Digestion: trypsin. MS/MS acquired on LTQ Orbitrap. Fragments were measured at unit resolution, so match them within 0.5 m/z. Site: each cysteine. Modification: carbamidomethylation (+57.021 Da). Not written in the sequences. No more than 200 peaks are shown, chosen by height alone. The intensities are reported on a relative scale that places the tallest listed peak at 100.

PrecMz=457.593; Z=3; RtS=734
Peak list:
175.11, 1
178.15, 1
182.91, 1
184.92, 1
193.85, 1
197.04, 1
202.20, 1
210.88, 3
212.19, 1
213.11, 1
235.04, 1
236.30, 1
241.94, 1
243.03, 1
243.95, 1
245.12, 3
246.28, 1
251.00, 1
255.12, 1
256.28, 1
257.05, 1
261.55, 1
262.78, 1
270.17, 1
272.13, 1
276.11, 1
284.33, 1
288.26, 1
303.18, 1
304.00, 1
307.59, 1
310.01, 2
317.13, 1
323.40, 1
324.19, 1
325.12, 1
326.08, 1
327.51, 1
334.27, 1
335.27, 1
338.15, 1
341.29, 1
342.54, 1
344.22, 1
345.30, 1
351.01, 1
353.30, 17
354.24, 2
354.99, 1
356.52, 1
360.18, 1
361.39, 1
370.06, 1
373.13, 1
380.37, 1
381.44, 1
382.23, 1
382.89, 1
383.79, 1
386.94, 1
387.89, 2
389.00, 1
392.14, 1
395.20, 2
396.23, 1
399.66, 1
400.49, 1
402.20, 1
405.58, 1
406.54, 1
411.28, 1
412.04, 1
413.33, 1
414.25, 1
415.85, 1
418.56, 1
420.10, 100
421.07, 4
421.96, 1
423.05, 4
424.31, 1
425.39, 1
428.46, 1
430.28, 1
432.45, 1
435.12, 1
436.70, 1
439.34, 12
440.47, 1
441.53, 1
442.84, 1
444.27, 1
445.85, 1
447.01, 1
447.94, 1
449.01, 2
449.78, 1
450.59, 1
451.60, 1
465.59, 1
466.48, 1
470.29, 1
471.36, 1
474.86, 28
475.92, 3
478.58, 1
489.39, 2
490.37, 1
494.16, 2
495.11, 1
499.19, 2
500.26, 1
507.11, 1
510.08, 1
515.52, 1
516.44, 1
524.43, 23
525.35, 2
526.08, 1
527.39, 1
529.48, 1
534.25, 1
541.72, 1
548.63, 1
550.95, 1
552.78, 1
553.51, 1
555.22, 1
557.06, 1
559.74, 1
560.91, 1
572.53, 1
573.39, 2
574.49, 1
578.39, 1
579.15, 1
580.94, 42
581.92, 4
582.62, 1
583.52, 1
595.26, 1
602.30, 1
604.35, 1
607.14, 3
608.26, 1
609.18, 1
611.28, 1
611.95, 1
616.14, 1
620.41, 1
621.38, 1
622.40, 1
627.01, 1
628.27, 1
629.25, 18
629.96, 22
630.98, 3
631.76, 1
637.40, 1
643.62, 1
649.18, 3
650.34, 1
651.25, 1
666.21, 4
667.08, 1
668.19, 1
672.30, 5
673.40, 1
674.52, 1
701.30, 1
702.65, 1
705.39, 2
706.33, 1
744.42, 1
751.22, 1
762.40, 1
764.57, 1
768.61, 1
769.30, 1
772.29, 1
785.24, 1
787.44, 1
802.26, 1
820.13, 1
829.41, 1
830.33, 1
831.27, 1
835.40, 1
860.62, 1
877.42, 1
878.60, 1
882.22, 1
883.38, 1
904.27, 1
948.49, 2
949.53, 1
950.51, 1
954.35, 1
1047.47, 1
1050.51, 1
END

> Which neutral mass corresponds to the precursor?
Taking the proton mass 1.00728 off the m/z and then multiplying by 3 gives 1369.757 Da.

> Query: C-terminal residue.
R, arginine.

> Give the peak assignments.
245.12 (y4++) | 353.30 (y6++) | 439.34 (y8++) | 474.86 (y9++) | 524.43 (y10++) | 580.94 (y11++) | 629.25 (y12++) | 420.10 (y12+++) | 210.88 (b2) | 423.05 (b4) | 666.21 (b7) | 667.08 (b7 isotope)

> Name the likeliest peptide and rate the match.
* IPLVAGDTDSVKR [99%]